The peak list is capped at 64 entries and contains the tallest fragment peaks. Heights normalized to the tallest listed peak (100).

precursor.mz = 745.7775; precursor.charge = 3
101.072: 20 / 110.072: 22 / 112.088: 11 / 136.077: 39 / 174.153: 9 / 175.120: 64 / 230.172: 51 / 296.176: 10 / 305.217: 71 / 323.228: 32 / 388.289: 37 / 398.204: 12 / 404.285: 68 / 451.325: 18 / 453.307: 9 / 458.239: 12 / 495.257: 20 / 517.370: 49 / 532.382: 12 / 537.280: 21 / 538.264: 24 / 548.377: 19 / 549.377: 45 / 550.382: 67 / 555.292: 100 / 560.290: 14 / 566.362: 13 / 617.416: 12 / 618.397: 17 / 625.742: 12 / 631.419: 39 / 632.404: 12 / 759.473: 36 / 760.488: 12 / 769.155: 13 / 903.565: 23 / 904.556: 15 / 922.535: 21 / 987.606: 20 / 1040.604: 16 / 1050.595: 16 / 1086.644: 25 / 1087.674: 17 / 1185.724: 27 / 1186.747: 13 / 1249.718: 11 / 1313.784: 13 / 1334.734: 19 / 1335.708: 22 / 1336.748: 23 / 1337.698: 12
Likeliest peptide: (+304.21)-VINQYQVVK(+304.21)PPADR (99%)
PTMs: a TMTpro tag on the N-terminus and a TMTpro tag on K9
Calculated mass: 2234.3032 Da
Mass error: +3.3 ppm
Protein: Ubiquitin carboxyl-terminal hydrolase 10 (Usp10, P52479)
Measured neutral mass: 2234.311 Da
Stretches of unproven order: V7-K9, P11-D13
Peak assignments:
555.292 y5
305.217 tag ion
404.285 b1
175.120 y1
517.370 b2
136.077 immonium Y
631.419 b3
759.473 b4
1185.724 y8
538.264 y5-NH3
537.280 y5-H2O
922.535 b5
101.072 immonium Q
1050.595 b6
1313.784 y9
532.382 internal-VK(+304.21)
458.239 y4
112.088 immonium R-NH3

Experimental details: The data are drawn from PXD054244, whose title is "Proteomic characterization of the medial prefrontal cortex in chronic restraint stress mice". Sampled organism(s): Mus musculus. Medial prefrontal cortex lysed in SDS buffer with protease inhibitors, reduced with DTT, alkylated with iodoacetamide, acetone precipitated, digested, TMT labelled; LC-MS/MS on Orbitrap Fusion Lumos. Conditions of this sample: material: medial prefrontal cortex. Proteins were cut into peptides with trypsin. Data were collected on Orbitrap Fusion Lumos.